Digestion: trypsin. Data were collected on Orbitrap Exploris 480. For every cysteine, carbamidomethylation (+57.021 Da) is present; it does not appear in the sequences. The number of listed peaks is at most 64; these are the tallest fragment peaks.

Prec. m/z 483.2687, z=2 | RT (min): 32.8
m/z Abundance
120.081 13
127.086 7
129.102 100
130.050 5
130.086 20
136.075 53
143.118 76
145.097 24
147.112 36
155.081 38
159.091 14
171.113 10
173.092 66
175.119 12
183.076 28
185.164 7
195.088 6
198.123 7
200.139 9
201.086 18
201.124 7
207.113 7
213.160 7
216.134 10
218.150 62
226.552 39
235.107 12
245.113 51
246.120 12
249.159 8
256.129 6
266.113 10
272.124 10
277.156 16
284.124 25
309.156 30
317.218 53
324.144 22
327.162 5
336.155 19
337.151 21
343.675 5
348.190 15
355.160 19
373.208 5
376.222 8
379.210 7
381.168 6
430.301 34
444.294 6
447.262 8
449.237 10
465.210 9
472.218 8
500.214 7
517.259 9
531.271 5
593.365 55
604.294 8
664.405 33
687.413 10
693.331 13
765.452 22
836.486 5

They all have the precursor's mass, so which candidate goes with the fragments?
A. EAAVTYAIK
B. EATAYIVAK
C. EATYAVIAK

B, that is, EATAYIVAK. Counting the matched b and y ions gives 5 for A, 9 for B and 7 for C.

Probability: 99%
Ion assignments:
y1: 147.112
y2: 218.150
y3: 317.218
y4: 430.301
y5: 593.365
y6: 664.405
y7: 765.452
y8: 836.486
b2: 201.086
y1-18: 129.102
y1-17: 130.086
y2-18: 200.139
y2-17: 201.124
b2-18: 183.076
b3-18: 284.124
b4-18: 355.160
a2: 173.092
int. VA-28: 143.118
int. VA: 171.113
int. IV-28: 185.164
int. AY-28: 207.113
int. IV: 213.160
int. AY: 235.107
int. YI-28: 249.159
int. YI: 277.156
int. TAY: 336.155
int. AYI: 348.190
int. YIV: 376.222
int. AYIV: 447.262
int. TAYI: 449.237
immonium Y: 136.075